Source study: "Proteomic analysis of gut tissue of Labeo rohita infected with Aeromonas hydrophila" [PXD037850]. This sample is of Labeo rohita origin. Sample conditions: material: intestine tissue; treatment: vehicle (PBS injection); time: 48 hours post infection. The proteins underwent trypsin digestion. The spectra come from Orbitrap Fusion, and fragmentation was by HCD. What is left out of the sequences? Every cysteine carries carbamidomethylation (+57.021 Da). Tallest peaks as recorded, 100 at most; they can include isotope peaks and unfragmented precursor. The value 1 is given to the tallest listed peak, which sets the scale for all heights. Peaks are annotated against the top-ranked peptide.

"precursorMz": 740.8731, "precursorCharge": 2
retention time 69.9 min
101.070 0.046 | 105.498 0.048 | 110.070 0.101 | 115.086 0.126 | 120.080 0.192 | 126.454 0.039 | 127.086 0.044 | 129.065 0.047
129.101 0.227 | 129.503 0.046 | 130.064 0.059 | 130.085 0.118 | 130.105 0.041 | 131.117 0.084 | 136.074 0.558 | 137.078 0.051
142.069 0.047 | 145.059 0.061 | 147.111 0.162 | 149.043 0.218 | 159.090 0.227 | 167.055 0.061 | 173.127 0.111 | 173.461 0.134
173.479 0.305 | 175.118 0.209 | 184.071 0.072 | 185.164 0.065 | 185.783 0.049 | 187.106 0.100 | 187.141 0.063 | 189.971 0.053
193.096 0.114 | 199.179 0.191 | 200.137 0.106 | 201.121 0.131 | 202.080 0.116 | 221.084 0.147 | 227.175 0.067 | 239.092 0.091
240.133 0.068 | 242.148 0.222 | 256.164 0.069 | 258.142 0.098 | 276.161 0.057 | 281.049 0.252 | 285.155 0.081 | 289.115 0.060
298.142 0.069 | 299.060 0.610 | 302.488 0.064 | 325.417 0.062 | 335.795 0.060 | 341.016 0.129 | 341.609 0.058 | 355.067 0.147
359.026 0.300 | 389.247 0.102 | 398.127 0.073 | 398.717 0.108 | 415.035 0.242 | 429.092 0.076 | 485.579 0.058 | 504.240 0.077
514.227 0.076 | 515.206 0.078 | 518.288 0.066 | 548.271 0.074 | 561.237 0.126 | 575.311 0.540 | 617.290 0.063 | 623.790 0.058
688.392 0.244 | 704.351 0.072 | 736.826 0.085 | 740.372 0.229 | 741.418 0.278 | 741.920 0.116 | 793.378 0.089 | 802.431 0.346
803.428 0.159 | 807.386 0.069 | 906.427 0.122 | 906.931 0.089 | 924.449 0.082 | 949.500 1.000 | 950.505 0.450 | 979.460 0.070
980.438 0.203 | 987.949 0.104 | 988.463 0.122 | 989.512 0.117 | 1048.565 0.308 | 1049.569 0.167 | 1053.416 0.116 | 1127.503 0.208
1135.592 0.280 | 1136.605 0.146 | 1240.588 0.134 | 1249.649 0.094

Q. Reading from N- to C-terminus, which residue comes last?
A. That is arginine (R).

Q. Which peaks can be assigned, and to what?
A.
m/z 175.118: y1 +R
m/z 276.161: y2 +T
m/z 389.247: y3 +I
m/z 518.288: y4 +E
m/z 575.311: y5 +G
m/z 688.392: y6 +L
m/z 802.431: y7 +N
m/z 949.500: y8 +F
m/z 1048.565: y9 +V
m/z 1135.592: y10 +S
m/z 1249.649: y11 +N
m/z 145.059: b2 +GS
m/z 906.427: b9
m/z 514.227: b6-H2O
m/z 515.206: b6-NH3
m/z 285.155: NLG internal
m/z 120.080: F immonium
m/z 803.428: y7 isotope
m/z 950.505: y8 isotope
m/z 1049.569: y9 isotope
m/z 1136.605: y10 isotope

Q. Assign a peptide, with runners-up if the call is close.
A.
#1 GSSNSVFNLGEITR (prob. 99%)

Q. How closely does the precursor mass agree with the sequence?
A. -0.1 ppm, based on a calculated m/z of 740.8732.

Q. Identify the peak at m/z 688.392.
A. Peak at m/z 688.392, assigned y6: the last 6 residues (LGEITR), charge 1+.

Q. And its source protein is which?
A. Solute carrier family 22 member 18 (H4Q32_001413, A0ABQ8MJ07), residues 197 to 210.

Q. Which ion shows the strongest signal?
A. Identity of m/z 949.500: y8 - the last 8 residues (FNLGEITR), charge 1+.